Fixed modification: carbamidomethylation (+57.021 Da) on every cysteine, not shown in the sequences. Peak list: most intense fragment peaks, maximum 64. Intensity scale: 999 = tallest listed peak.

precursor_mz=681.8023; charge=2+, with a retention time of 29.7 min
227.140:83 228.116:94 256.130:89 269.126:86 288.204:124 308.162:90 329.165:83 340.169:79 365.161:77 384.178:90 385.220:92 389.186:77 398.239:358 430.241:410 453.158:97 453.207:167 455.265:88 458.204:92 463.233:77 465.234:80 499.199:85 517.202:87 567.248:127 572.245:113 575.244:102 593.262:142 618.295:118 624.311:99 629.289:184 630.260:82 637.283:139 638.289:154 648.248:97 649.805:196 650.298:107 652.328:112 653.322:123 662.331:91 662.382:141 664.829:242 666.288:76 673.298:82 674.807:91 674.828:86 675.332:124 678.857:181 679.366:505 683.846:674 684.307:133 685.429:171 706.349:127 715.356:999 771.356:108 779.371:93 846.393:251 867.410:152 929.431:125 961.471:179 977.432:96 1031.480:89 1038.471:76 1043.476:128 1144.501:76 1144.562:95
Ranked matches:
1. PGTGGM(+15.99)MPGMPGTR (0.75)
Observed mass: 1361.590 Da
Peak identities: 256.13 b3, 430.24 y4, 453.21 b6-CH4SO, 499.20 b6-H2O, 517.20 b6, 618.30 y6, 648.25 b7, 649.81 precursor-CH4SO 2+, 673.30 precursor-NH3 2+, 715.36 y7, 846.39 y8, 929.43 y9-CH4SO, 1043.48 y11-CH4SO

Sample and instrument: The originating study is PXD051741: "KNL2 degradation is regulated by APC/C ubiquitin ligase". Material from Arabidopsis thaliana was analysed. Recorded for this sample: extract: IgG bead affinity purification, in-gel tryptic digest. Proteins were subjected to digestion with trypsin. Acquisition instrument: maXis.